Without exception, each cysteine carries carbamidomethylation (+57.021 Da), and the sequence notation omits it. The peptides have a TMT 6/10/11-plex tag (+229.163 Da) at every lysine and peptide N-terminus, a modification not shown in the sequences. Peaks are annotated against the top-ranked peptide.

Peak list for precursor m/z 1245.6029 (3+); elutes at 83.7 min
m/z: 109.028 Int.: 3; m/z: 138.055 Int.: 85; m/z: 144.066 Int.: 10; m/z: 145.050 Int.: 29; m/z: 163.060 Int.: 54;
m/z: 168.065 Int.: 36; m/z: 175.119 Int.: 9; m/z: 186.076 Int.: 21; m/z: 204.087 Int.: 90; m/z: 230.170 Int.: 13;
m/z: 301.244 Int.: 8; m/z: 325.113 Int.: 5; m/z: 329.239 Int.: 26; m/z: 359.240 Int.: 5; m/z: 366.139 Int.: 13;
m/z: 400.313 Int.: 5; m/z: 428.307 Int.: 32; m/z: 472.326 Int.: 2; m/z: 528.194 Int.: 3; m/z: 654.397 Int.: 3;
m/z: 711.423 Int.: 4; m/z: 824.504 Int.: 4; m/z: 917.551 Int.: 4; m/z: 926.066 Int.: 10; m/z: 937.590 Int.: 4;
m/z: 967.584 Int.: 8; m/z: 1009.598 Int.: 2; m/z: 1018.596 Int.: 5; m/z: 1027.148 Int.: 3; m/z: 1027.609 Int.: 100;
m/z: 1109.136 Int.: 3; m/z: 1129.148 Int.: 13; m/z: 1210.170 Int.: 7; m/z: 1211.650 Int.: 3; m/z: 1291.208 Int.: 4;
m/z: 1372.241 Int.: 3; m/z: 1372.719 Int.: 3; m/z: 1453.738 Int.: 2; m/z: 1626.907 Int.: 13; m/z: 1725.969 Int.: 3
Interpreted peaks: 138.055 HexNAc fragment oxonium, 144.066 HexNAc fragment oxonium, 168.065 HexNAc-2H2O oxonium, 175.119 y1, 186.076 HexNAc-H2O oxonium, 204.087 HexNAc oxonium, 230.170 cleaved tag, 301.244 a1, 329.239 b1, 359.240 y3, 366.139 HexHexNAc oxonium, 400.313 a2, 428.307 b2, 472.326 y4, 528.194 Hex2HexNAc oxonium, 654.397 b4, 711.423 b5, 824.504 b6, 926.066 Y0++, 937.590 b7, 1129.148 Y2++, 1210.170 Y3++, 1291.208 Y4++
Best hit: VVPEGILVNQTLAIR with an N-glycan of about 1882 Da, composition not settled, taking the precursor as the M+2 isotope peak, probable, 90%

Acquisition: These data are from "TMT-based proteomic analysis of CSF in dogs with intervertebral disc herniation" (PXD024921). Taxon: Canis lupus familiaris. Proteolysis was carried out with trypsin. These spectra were measured on Q Exactive Plus.